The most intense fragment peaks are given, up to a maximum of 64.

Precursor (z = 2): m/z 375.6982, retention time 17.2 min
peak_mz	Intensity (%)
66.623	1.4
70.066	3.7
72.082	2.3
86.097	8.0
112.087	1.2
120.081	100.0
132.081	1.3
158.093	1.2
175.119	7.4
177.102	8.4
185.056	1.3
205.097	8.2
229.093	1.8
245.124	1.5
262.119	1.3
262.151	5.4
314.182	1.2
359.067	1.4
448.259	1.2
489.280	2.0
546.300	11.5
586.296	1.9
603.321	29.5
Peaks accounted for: 120.081 Imm-F, 603.321 y6, 546.300 y5, 177.102 a2, 205.097 b2, 86.097 Imm-L/I, 175.119 y1, 262.151 y2, 489.280 y4, 586.296 y6-NH3, 229.093 internal GGN, 245.124 y2-NH3, 262.119 b3, 158.093 y1-NH3, 112.087 Imm-R-NH3
First choice: FGGNISR (high)
Elemental formula: C32H51N11O10; Precursor error: -0.3 ppm; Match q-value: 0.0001; Protein's organism: Paracoccus denitrificans; Measured neutral mass: 749.382 Da; Order not fixed by the main ion series: N4-I5

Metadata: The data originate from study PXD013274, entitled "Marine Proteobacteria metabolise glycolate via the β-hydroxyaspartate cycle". The origin of the sample is Paracoccus denitrificans PD1222. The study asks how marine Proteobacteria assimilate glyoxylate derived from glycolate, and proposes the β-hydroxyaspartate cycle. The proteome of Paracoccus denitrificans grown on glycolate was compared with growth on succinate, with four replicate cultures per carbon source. Digestion enzyme: trypsin. The instrument was Q Exactive.